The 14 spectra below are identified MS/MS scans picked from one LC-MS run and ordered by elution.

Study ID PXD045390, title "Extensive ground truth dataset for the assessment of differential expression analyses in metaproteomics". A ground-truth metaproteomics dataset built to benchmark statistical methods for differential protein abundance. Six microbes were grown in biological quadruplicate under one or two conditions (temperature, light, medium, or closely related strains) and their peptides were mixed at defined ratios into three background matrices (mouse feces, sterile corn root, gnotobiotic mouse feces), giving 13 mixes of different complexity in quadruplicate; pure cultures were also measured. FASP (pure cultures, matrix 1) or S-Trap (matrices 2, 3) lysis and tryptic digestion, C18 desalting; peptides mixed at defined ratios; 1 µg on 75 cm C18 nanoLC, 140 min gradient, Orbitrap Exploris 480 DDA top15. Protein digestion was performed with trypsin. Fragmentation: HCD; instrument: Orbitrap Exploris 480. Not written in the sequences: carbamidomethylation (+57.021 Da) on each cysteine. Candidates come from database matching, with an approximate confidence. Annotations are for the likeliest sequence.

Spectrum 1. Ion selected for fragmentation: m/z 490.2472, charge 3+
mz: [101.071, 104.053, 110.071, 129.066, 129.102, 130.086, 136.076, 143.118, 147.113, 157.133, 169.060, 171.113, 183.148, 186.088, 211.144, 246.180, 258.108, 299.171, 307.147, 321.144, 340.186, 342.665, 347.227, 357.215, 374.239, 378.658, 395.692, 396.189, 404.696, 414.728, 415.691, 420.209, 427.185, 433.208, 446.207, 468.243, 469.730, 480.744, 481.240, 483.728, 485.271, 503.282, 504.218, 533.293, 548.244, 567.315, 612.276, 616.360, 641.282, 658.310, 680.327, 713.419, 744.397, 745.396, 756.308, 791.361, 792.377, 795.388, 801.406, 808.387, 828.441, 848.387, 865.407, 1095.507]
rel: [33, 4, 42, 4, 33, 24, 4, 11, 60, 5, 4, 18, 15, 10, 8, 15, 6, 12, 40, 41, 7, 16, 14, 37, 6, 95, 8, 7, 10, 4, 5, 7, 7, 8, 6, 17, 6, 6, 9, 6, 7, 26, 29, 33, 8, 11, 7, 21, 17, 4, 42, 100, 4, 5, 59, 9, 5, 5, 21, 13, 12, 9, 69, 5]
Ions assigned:
147.113 → y1 +K
246.180 → y2 +V
374.239 → y3 +Q
503.282 → y4 +E
616.360 → y5 +I
713.419 → y6 +P
357.215 → y6(2+)
828.441 → y7 +D
414.728 → y7(2+)
504.218 → b4
641.282 → b5 +H
321.144 → b5(2+)
756.308 → b6 +D
378.658 → b6(2+)
427.185 → b7(2+) +P
483.728 → b8(2+) +I
1095.507 → b9 +E
548.244 → b9(2+)
612.276 → b10(2+) +Q
129.102 → y1-H2O
130.086 → y1-NH3
485.271 → y4-H2O
183.148 → internal PI-CO
211.144 → internal PI
258.108 → internal EQ
340.186 → internal PIE
468.243 → internal PIEQ
567.315 → internal PIEQV
101.071 → imm Q
104.053 → imm M
110.071 → imm H
Interpretation: MRSEHDPIEQVK (prob. 0.99)
Share of listed intensity explained: 64% | Observed mass: 1467.720 Da
Another precursor seems to contribute: LGQM(+15.99)GETVK/2 at m/z 489.75, with b2 171.113, b3 299.171, y3 347.227, b4 446.207, y5 533.293, y6 680.327, y7 808.387, y8 865.407

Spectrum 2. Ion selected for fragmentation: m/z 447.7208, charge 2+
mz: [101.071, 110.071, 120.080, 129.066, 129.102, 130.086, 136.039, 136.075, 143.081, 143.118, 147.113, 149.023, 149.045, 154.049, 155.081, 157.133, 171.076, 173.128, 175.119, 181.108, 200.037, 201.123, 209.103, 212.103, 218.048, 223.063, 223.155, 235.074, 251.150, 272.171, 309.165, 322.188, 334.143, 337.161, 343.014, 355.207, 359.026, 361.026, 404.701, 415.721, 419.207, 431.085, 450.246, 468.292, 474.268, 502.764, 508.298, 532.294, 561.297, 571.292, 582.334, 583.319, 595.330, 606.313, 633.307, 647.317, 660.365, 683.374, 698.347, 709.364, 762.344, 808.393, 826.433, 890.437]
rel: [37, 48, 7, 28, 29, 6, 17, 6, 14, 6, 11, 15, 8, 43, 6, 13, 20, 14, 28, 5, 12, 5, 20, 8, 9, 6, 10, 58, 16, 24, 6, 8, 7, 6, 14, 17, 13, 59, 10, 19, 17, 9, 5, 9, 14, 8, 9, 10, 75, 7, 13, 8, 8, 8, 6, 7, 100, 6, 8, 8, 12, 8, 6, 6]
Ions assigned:
175.119 → y1 +R
474.268 → y4 +AVE
561.297 → y5 +S
660.365 → y6 +V
235.074 → b2 +SM(+15.99)
334.143 → b3 +V
171.076 → b2-CH4SO
415.721 → precursor-CH4SO(2+)
Interpretation: SM(+15.99)VSAVER (prob. 0.99)
Share of listed intensity explained: 30% | Observed mass: 893.427 Da
Another precursor seems to contribute: GAAHLKDDIM(+15.99)PR/3 at m/z 447.23, with b2 129.066, y2 272.171, b4 337.161, y3 419.207, b5 450.246, y4 532.294, y5 647.317, y6 762.344, b8 808.393, y7 890.437

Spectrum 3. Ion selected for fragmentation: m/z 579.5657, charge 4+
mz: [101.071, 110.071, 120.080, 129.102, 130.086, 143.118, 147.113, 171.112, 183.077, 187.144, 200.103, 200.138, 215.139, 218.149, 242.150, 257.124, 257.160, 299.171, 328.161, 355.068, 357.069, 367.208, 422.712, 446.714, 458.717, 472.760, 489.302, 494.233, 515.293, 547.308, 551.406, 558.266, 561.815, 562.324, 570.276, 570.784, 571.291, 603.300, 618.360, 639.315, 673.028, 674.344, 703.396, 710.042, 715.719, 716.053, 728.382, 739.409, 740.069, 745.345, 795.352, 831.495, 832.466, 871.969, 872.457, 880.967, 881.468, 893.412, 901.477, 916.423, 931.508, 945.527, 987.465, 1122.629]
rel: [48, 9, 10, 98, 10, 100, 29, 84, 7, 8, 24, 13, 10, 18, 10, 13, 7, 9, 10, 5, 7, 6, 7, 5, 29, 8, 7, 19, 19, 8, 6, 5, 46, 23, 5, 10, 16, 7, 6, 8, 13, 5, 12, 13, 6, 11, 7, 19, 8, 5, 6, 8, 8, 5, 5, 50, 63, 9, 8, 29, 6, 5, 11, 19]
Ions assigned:
147.113 → y1 +K
218.149 → y2 +A
489.302 → y5 +ATV
703.396 → y7 +VD
831.495 → y8 +K
1122.629 → y11 +PGH
561.815 → y11(2+)
618.360 → y12(2+) +L
739.409 → y15(2+) +GGQ
880.967 → y18(2+) +PGE
673.028 → y21(3+) +GAK
715.719 → y22(3+) +Q
171.112 → b2 +VA
299.171 → b3 +Q
129.102 → y1-H2O
130.086 → y1-NH3
200.138 → y2-H2O
871.969 → y18-H2O(2+)
872.457 → y18-NH3(2+)
143.118 → a2
200.103 → internal AQ
242.150 → internal QL
257.124 → internal AQG
257.160 → internal GAK
328.161 → internal AQGA
101.071 → imm Q
110.071 → imm H
716.053 → y22(3+) 13C
881.468 → y18(2+) 13C
Interpretation: VAQGAKPGEGGQLPGHKVDATVAK (prob. 0.99)
Share of listed intensity explained: 68% | Observed mass: 2314.234 Da

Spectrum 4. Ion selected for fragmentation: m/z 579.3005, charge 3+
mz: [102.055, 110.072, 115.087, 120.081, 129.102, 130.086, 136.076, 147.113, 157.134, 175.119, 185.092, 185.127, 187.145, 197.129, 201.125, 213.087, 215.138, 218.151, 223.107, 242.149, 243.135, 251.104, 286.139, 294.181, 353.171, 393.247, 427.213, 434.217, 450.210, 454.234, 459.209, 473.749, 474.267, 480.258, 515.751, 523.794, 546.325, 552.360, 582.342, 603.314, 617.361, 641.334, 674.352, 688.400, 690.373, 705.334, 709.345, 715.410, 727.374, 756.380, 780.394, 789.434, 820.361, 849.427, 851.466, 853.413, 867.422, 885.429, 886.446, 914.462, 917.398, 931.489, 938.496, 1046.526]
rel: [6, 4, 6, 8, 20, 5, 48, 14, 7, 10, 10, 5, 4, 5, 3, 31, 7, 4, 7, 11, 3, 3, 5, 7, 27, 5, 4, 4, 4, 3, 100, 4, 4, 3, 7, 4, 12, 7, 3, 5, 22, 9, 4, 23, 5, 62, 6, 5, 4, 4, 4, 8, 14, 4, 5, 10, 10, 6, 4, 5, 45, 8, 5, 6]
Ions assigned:
147.113 → y1 +K
218.151 → y2 +A
546.325 → y6
617.361 → y7 +A
688.400 → y8 +A
851.466 → y9 +Y
938.496 → y10 +S
727.374 → b7
885.429 → b9 +AS
129.102 → y1-H2O
130.086 → y1-NH3
201.125 → y2-NH3
709.345 → b7-H2O
780.394 → b8-H2O
867.422 → b9-H2O
434.217 → b9-H2O(2+)
515.751 → b10-H2O(2+)
102.055 → a1
242.149 → internal GAL
136.076 → imm Y
Interpretation: ESGKEPVASYAASGALAK (prob. 0.90)
Share of listed intensity explained: 31% | Organism: Rhizobium johnstonii | Observed mass: 1734.880 Da

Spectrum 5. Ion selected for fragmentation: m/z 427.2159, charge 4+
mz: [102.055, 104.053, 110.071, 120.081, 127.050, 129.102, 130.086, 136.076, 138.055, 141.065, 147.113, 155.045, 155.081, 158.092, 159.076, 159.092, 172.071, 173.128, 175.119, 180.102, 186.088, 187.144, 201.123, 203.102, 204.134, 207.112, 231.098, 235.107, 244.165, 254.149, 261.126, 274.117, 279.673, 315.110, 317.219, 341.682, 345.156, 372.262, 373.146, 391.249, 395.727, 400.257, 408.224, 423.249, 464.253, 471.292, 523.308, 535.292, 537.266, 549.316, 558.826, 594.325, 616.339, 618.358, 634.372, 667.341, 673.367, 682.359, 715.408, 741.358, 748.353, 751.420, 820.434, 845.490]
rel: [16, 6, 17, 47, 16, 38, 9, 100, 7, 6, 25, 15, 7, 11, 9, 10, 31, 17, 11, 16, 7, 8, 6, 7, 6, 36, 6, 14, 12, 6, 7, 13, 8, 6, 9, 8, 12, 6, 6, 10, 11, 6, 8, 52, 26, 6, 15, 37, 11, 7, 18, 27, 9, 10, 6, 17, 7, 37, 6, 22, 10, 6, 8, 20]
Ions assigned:
147.113 → y1 +K
244.165 → y2 +P
372.262 → y3 +K
279.673 → y4(2+) +W
673.367 → y5 +D
820.434 → y6 +F
129.102 → y1-H2O
130.086 → y1-NH3
408.224 → b4-H2O
537.266 → b5-H2O
102.055 → a1
120.081 → imm F
159.092 → imm W
Interpretation: EAKPETTEFDWKPK (prob. 0.90)
Share of listed intensity explained: 21% | Observed mass: 1704.834 Da

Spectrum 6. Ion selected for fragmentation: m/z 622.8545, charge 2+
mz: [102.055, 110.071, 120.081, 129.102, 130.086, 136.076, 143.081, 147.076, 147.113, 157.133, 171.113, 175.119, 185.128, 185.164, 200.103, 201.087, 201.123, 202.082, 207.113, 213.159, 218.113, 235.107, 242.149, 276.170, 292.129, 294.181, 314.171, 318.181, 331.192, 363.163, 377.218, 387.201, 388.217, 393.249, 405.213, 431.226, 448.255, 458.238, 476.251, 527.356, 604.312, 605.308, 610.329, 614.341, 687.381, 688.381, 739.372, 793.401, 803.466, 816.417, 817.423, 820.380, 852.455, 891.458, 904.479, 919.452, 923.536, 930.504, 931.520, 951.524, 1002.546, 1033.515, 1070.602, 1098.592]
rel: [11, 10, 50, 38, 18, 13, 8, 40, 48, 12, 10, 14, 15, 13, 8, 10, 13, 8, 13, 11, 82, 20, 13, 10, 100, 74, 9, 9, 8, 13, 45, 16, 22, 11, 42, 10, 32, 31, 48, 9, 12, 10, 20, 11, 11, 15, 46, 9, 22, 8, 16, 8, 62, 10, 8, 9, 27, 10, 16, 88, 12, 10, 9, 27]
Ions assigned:
147.113 → y1 +K
294.181 → y2 +F
393.249 → y3 +V
610.329 → b6
739.372 → b7 +E
852.455 → b8 +L
951.524 → b9 +V
1098.592 → b10 +F
129.102 → y1-H2O
130.086 → y1-NH3
276.170 → y2-H2O
1070.602 → a10
614.341 → precursor-NH3(2+)
242.149 → internal LGA
102.055 → imm E
120.081 → imm F
Interpretation: RLGAPDELVFK (prob. 0.99)
Share of listed intensity explained: 37% | Observed mass: 1243.694 Da

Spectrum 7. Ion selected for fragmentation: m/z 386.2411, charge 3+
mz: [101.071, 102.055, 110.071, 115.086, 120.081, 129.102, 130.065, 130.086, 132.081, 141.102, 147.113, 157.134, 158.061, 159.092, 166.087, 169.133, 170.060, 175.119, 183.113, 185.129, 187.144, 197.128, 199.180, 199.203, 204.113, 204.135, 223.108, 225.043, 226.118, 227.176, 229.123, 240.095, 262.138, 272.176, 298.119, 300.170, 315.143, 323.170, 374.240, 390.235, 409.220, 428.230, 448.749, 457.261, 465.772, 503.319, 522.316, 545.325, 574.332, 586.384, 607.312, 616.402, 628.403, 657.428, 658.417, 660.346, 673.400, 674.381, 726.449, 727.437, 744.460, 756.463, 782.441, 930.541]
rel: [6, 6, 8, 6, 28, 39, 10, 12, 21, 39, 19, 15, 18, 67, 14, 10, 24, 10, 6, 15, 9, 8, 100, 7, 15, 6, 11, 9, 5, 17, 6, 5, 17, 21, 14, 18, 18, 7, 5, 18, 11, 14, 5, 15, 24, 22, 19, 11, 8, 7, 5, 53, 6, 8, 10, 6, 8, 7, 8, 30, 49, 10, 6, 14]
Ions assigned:
147.113 → y1 +K
262.138 → y2 +D
390.235 → y3 +K
503.319 → y4 +I
616.402 → y5 +L
744.460 → y6 +Q
930.541 → y7 +W
465.772 → y7(2+)
522.316 → y8(2+) +I
227.176 → b2 +II
129.102 → y1-H2O
130.086 → y1-NH3
726.449 → y6-H2O
727.437 → y6-NH3
457.261 → y7-NH3(2+)
199.180 → a2
272.176 → internal IW-CO
300.170 → internal IW
315.143 → internal WQ
428.230 → internal IWQ
101.071 → imm Q
159.092 → imm W
Interpretation: IIWQLIKDK (prob. 0.99)
Share of listed intensity explained: 57% | Observed mass: 1155.701 Da

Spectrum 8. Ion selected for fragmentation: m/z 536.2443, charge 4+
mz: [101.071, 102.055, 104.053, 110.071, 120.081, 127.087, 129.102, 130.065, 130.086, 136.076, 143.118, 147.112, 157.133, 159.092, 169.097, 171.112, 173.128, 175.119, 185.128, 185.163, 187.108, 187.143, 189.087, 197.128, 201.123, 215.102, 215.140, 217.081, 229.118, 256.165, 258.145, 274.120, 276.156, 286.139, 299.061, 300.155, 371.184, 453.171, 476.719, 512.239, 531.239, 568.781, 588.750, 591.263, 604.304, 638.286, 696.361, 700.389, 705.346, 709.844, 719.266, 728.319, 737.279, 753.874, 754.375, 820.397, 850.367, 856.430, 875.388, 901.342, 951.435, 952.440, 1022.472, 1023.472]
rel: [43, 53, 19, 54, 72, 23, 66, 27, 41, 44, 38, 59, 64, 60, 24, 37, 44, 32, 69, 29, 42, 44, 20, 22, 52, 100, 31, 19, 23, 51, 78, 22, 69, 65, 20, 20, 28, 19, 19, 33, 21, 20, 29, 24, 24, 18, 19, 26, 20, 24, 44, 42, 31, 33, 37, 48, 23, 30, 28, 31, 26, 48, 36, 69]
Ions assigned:
147.112 → y1 +K
276.156 → y2 +E
591.263 → y5 +EAD
728.319 → y6 +H
875.388 → y7 +F
531.239 → y8(2+) +W
588.750 → y9(2+) +D
638.286 → y10(2+) +V
129.102 → y1-H2O
130.086 → y1-NH3
258.145 → y2-H2O
737.279 → b7-NH3
850.367 → b8-NH3
101.071 → a1
453.171 → internal HEAD
102.055 → imm E
110.071 → imm H
120.081 → imm F
159.092 → imm W
Interpretation: QSNHEGTLVDWFHEADEK (prob. 0.90)
Share of listed intensity explained: 34% | Observed mass: 2140.948 Da
Another precursor seems to contribute: VDALAIAMGTSHGAYK/3 at m/z 535.61, with b2 215.102, b3 286.139, y8 820.397, y9 951.435, y10 1022.472

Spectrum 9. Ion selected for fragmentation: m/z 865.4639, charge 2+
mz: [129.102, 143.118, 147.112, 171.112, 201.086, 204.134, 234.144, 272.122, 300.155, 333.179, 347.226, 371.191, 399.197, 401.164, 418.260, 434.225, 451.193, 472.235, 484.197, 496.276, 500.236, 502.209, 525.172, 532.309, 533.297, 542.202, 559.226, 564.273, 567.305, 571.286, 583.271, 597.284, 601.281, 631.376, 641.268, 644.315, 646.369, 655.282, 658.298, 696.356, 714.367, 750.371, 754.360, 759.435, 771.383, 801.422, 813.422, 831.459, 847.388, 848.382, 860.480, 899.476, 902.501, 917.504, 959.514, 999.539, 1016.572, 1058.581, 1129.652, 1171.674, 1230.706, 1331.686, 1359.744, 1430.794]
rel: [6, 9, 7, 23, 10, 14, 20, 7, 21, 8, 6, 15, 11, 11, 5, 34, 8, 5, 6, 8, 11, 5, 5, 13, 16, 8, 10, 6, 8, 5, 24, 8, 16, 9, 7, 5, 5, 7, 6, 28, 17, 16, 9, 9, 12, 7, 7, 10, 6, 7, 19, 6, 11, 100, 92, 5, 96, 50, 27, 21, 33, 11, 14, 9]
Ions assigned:
147.112 → y1 +K
234.144 → y2 +S
347.226 → y3 +I
418.260 → y4 +A
532.309 → y5 +N
631.376 → y6 +V
759.435 → y7 +Q
860.480 → y8 +T
917.504 → y9 +G
1016.572 → y10 +V
1129.652 → y11 +I
1230.706 → y12 +T
1359.744 → y13 +E
1430.794 → y14 +A
171.112 → b2 +VA
300.155 → b3 +E
371.191 → b4 +A
500.236 → b5 +E
601.281 → b6 +T
714.367 → b7 +I
129.102 → y1-H2O
999.539 → y10-NH3
583.271 → b6-H2O
696.356 → b7-H2O
143.118 → a2
201.086 → internal AE
272.122 → internal AEA
401.164 → internal AEAE
Interpretation: VAEAETIVGTQVNAISK (prob. 0.90)
Share of listed intensity explained: 55% | Observed mass: 1728.913 Da
Another precursor seems to contribute: IGNNCLVGANALVTEGK/2 at m/z 865.45, with y2 204.134, y3 333.179, b4 399.197, y4 434.225, b5 559.226, b7 771.383, y8 831.459, y10 959.514, y11 1058.581

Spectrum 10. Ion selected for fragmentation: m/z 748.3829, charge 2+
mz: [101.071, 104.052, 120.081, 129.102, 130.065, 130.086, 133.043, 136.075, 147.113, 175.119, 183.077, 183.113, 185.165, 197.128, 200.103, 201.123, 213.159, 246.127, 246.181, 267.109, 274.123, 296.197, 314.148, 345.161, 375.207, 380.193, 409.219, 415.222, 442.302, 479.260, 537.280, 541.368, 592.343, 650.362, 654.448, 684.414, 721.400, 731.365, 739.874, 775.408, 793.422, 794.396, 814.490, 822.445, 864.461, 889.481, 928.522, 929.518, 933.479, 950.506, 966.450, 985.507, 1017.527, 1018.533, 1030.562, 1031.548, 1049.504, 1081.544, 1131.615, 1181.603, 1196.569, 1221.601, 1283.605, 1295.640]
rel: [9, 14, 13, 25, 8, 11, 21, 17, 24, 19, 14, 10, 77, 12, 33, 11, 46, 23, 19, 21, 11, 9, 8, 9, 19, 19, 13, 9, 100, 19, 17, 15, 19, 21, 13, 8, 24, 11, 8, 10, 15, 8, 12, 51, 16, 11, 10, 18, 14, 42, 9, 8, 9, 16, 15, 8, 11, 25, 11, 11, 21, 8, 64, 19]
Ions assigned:
175.119 → y1 +R
409.219 → y3 +AY
537.280 → y4 +Q
650.362 → y5 +L
721.400 → y6 +A
822.445 → y7 +T
950.506 → y8 +Q
1081.544 → y9 +M
1196.569 → y10 +D
1283.605 → y11 +S
213.159 → b2 +VL
415.222 → b4 +SD
933.479 → y8-NH3
185.165 → a2
739.874 → precursor-NH3(2+)
101.071 → imm Q
104.052 → imm M
136.075 → imm Y
Interpretation: VLSDMQTALQAYR (prob. 0.99)
Share of listed intensity explained: 40% | Observed mass: 1494.751 Da

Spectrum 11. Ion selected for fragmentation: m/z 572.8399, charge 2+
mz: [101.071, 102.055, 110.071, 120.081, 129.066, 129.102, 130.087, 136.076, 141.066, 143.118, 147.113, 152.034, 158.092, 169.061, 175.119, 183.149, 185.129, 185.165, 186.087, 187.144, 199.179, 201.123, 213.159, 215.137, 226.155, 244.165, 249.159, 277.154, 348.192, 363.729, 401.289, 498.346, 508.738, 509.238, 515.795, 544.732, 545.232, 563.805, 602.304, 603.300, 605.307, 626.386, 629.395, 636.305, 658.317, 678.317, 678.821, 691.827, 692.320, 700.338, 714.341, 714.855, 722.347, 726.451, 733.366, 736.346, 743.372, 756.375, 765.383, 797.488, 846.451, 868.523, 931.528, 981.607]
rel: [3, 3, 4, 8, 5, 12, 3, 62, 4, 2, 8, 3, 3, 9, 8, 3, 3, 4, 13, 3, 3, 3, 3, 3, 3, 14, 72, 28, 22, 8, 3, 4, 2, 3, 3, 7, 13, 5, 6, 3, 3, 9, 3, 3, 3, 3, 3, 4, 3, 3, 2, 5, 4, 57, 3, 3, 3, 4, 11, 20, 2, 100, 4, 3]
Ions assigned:
175.119 → y1 +R
401.289 → y3 +II
629.395 → y5 +VE
726.451 → y6 +P
363.729 → y6(2+)
797.488 → y7 +A
868.523 → y8 +A
981.607 → y9 +I
277.154 → b2 +YI
348.192 → b3 +A
158.092 → y1-NH3
249.159 → a2
185.129 → internal IA
102.055 → imm E
136.076 → imm Y
Interpretation: YIAAPVEIIR (prob. 0.99)
Share of listed intensity explained: 63% | Observed mass: 1143.665 Da

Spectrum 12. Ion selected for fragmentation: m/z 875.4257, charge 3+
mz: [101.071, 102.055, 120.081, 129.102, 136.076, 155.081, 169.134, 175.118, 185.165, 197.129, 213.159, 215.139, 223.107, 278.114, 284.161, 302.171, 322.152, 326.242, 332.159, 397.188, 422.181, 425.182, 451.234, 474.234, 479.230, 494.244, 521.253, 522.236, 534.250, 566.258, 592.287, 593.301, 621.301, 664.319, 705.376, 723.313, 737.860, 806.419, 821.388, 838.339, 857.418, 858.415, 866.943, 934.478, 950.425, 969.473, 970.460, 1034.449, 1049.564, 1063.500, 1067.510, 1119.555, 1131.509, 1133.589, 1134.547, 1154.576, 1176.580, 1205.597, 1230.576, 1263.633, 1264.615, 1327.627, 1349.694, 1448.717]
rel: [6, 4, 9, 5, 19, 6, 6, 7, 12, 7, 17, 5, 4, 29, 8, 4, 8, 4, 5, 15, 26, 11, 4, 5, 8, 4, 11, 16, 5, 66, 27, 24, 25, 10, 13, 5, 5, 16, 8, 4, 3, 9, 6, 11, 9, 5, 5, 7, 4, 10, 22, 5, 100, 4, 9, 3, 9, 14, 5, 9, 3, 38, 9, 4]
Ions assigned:
175.118 → y1 +R
422.181 → y3 +SC
521.253 → y4 +V
592.287 → y5 +A
806.419 → y7 +TI
934.478 → y8 +Q
1119.555 → y10 +GQ
1176.580 → y11 +G
213.159 → b2 +IV
326.242 → b3 +L
705.376 → b6 +TYD
185.165 → a2
101.071 → imm Q
102.055 → imm E
136.076 → imm Y
Interpretation: IVLTYDNGLENSEGGQQTIAVSCR (prob. 0.90)
Share of listed intensity explained: 24% | Observed mass: 2623.255 Da
Another precursor seems to contribute: GGYFPVPPVDSAQDM(+15.99)R/2 at m/z 876.41, with b3 278.114, y2 322.152, b4 425.182, b5 522.236, b6 621.301, y6 723.313, y7 838.339, y9 1034.449, y10 1131.509, y11 1230.576, y12 1327.627

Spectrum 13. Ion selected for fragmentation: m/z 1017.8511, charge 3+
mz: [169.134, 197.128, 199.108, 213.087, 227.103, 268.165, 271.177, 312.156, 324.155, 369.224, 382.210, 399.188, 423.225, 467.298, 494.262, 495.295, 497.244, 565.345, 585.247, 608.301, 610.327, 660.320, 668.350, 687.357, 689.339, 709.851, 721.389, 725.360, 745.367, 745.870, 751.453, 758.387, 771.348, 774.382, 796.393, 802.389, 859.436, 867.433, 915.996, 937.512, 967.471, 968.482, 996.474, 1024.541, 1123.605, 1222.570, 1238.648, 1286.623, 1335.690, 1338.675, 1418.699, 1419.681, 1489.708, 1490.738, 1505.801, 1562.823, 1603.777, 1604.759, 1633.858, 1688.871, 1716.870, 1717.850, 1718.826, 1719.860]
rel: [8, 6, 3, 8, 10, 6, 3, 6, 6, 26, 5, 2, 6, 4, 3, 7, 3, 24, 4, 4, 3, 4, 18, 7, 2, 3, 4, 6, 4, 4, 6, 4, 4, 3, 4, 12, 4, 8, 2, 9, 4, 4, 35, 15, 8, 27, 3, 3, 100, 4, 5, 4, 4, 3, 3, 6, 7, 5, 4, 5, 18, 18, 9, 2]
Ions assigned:
369.224 → y3 +PPR
565.345 → y5 +PV
751.453 → y7 +SV
937.512 → y9 +GE
1024.541 → y10 +S
1123.605 → y11 +V
1238.648 → y12 +D
1335.690 → y13 +P
668.350 → y13(2+)
1505.801 → y15 +GI
1562.823 → y16 +G
1633.858 → y17 +A
1490.738 → y30(2+)
497.244 → b5
610.327 → b6 +L
725.360 → b7 +D
796.393 → b8 +A
867.433 → b9 +A
996.474 → b10 +E
1222.570 → b12 +PE
660.320 → b13(2+) +P
1418.699 → b14 +V
709.851 → b14(2+)
1489.708 → b15 +A
745.367 → b15(2+)
1603.777 → b17 +GG
802.389 → b17(2+)
1716.870 → b18 +I
968.482 → a10
1688.871 → a18
169.134 → internal PV-CO
197.128 → internal PV
199.108 → internal EP-CO
213.087 → internal PD
227.103 → internal EP
268.165 → internal PVA
312.156 → internal PDV
324.155 → internal PEP
382.210 → internal PVAGG
399.188 → internal PDVS
423.225 → internal PEPV
494.262 → internal PEPVA
495.295 → internal PVAGGI
745.870 → b15(2+) 13C
Interpretation: ARGPDLDAAEPEPVAGGIPDVSGESVPVPPR (prob. 0.99)
Share of listed intensity explained: 82% | Observed mass: 3050.531 Da

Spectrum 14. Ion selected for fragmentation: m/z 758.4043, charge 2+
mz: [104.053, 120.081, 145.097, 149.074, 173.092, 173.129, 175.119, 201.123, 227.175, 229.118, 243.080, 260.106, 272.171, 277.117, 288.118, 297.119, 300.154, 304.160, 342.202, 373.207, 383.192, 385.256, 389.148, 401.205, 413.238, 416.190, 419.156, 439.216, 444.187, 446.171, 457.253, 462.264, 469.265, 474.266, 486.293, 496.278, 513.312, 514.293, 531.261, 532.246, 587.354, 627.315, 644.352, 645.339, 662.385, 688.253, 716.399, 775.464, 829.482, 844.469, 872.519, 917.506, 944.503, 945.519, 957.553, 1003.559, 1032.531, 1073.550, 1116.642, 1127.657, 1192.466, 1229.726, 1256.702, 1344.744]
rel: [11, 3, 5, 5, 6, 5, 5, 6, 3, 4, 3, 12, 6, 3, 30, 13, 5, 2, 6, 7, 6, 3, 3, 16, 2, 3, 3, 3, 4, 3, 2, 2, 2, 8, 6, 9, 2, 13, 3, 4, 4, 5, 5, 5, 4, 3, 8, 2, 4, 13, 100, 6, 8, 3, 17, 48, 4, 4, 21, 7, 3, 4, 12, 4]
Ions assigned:
175.119 → y1 +R
272.171 → y2 +P
385.256 → y3 +L
513.312 → y4 +Q
644.352 → y5 +M
844.469 → y7 +SL
957.553 → y8 +L
1127.657 → y10 +GI
1256.702 → y11 +E
260.106 → b2 +MQ
389.148 → b3 +E
446.171 → b4 +G
243.080 → b2-NH3
300.154 → internal EGI
413.238 → internal EGIL
104.053 → imm M
Interpretation: MQEGILSLMQLPR (prob. 0.99)
Share of listed intensity explained: 21% | Observed mass: 1514.794 Da